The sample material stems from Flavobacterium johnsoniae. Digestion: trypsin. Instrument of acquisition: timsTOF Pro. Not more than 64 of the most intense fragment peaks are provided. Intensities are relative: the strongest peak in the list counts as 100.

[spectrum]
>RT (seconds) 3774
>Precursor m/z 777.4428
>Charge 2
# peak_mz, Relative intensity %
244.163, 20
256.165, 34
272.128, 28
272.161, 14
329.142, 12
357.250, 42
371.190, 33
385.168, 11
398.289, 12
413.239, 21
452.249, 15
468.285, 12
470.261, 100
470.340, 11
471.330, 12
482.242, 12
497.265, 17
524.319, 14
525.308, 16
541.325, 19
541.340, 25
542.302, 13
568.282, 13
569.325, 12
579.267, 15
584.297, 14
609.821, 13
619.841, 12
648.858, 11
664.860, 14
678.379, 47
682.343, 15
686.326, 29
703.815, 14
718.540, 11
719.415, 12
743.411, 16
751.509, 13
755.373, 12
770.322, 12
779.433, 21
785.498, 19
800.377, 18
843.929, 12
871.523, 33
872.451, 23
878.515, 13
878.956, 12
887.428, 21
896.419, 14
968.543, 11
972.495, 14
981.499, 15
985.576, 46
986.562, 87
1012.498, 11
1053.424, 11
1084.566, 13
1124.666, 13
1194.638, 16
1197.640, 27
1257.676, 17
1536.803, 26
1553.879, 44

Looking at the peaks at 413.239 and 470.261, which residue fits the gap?
The spacing comes out at 57.022. That corresponds to glycine (G), residue mass 57.021.

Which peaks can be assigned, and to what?
470.261,b5
678.379,y14++
985.576,y10
1553.879,p
357.250,y3
371.190,internal VVDG
871.523,y9
1197.640,b13
413.239,b4
244.163,y2
452.249,b5-H2O
1084.566,b12
619.841,y13-H2O++
719.415,y15-NH3++
569.325,b6
968.543,y10-NH3
470.340,y4

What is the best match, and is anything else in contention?
VVVDGVNSSGGIIIPK
Conf.: probable, 90%

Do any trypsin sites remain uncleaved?
No site was missed.

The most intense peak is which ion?
m/z 470.261 represents b5, namely the first 5 residues (VVVDG), charge 1+.

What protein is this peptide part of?
Phosphomannomutase (SAMN05444388_11430, A0A1M5UK23), residues 185 to 200; number of other genes with the same peptide: 1.